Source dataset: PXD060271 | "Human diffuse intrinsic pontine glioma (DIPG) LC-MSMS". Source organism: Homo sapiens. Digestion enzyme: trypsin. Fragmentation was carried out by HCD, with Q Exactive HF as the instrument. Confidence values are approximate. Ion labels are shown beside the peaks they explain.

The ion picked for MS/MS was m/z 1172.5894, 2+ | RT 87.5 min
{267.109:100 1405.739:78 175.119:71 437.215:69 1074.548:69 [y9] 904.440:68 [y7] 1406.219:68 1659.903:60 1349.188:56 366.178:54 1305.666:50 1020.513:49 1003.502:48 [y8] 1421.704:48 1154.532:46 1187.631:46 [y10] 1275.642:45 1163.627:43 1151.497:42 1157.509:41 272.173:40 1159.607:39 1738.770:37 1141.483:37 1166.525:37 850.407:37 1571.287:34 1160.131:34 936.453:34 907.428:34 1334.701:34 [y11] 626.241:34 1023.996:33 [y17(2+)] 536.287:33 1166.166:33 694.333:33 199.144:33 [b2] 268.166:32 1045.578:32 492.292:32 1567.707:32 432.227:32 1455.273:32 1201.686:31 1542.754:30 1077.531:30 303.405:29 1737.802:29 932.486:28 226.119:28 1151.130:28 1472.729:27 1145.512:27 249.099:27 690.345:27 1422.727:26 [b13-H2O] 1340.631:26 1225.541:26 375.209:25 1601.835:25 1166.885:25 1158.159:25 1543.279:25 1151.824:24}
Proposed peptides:
* VVVPIYC(triox)TSFLAVEEDKQQK [35%]
Precursor neutral mass: 2343.164 Da